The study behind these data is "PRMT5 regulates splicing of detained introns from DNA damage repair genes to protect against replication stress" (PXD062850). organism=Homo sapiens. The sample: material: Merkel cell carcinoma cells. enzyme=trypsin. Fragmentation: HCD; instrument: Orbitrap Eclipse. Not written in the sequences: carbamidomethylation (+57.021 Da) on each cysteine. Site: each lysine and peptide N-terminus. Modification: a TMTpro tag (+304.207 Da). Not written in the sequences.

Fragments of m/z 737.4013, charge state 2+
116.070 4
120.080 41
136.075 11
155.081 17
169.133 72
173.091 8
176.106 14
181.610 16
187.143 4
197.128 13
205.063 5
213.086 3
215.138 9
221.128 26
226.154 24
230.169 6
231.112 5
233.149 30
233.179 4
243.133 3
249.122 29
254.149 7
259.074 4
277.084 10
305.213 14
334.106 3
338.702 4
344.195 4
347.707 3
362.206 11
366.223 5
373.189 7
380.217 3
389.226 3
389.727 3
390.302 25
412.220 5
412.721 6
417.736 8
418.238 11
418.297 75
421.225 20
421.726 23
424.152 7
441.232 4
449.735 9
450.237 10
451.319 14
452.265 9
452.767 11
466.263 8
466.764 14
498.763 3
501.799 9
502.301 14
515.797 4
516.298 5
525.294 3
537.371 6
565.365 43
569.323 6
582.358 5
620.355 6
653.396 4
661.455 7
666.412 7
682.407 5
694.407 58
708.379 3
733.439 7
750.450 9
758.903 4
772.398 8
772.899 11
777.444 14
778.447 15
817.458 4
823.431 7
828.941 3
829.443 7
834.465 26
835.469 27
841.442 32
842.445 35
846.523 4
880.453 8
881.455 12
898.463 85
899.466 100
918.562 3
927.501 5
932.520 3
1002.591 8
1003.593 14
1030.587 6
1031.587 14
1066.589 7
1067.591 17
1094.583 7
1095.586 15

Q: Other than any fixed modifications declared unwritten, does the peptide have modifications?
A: Yes, report oxidation on M4.

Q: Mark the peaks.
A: 233.15 is y2, 380.22 is y3, 418.30 is b1, 565.37 is b2, 694.41 is b3, 841.44 is b4, 898.46 is b5, 1094.58 is b7, 215.14 is y2-H2O, 362.21 is y3-H2O, 777.44 is b4-CH4SO, 823.43 is b4-H2O, 834.47 is b5-CH4SO, 880.45 is b5-H2O, 1030.59 is b7-CH4SO, 390.30 is a1, 537.37 is a2, 666.41 is a3, 1066.59 is a7, 254.15 is int. GPV, 334.11 is int. EM(+15.99)G, 344.20 is int. PVF, 424.15 is int. FEM(+15.99), 120.08 is imm F, 305.21 is whole tag, 835.47 is b5-CH4SO 13C

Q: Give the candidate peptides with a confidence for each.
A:
  IFEM(+15.99)GPVFTL | 99%

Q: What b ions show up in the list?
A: b1, b2, b3, b4, b5 and b7.